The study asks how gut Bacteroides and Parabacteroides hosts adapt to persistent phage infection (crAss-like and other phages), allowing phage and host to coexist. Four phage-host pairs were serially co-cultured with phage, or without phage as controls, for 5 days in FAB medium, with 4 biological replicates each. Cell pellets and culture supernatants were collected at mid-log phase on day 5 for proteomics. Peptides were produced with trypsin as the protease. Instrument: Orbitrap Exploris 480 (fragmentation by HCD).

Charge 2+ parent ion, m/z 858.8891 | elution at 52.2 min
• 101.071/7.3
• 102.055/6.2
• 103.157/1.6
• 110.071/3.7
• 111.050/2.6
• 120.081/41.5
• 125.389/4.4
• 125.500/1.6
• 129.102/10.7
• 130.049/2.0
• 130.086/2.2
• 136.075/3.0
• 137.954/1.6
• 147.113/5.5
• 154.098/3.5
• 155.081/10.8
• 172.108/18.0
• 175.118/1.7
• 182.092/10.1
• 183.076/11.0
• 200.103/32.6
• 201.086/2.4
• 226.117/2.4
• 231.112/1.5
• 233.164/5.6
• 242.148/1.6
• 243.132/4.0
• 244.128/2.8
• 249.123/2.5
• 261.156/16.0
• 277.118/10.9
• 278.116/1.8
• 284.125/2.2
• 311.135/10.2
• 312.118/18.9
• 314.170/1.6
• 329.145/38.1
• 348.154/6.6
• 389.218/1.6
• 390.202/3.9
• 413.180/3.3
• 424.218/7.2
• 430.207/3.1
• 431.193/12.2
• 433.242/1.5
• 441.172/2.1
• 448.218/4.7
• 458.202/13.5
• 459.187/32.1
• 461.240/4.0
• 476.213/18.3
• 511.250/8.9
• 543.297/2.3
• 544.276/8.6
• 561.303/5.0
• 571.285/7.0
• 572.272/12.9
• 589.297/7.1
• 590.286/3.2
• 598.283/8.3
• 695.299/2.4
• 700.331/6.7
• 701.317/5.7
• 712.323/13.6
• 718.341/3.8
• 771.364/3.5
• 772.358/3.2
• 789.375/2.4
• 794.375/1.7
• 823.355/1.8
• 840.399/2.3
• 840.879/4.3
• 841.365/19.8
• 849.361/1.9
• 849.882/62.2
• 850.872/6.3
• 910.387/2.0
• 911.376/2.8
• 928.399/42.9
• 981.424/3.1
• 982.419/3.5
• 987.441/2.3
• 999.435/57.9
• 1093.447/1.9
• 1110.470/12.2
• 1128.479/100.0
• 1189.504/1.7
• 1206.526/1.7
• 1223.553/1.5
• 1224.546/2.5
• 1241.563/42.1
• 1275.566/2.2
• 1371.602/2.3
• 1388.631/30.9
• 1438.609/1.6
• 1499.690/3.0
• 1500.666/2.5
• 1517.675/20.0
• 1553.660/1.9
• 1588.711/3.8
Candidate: QAEFIEASENSSYNK
Conf.: confident, 99%
Formula: C73H109N19O29; Precursor mass error: -0.1 ppm; Intensity explained: 88%; Bond coverage: 14 of 14; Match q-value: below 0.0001; Residues the ladder does not order: none
Peak annotations:
1128.479 → y10
849.882 → parent-H2O^2
999.435 → y9
928.399 → y8
1241.563 → y11
120.081 → imm(F)
329.145 → b3
200.103 → b2
459.187 → b4-NH3
1388.631 → y12
1517.675 → y13
841.365 → y7
312.118 → b3-NH3
476.213 → b4
172.108 → a2
261.156 → y2
712.323 → y6
458.202 → b4-H2O
572.272 → b5-NH3
1110.470 → y10-H2O
183.076 → b2-NH3
277.118 → EF internal
129.102 → y1-H2O
311.135 → b3-H2O
182.092 → b2-H2O
511.250 → y4
598.283 → y5
101.071 → a1
424.218 → y3
589.297 → b5
571.285 → b5-H2O
700.331 → b6-H2O
348.154 → AEF internal
102.055 → imm(E)
701.317 → b6-NH3
147.113 → y1
561.303 → a5
448.218 → a4
243.132 → IE internal
461.240 → AEFI internal
390.202 → EFI internal
1588.711 → y14
718.341 → b6
982.419 → y9-NH3
771.364 → b7-H2O
981.424 → y9-H2O
136.075 → imm(Y)
911.376 → y8-NH3
244.128 → y2-NH3
249.123 → EF-CO internal
1224.546 → y11-NH3
789.375 → b7
201.086 → AE internal
695.299 → y6-NH3
987.441 → b9-H2O
1371.602 → y12-NH3
130.086 → y1-NH3
910.387 → y8-H2O
823.355 → y7-H2O
1189.504 → b11-NH3
1206.526 → b11
1438.609 → b13-H2O
314.170 → IEA internal
1223.553 → y11-H2O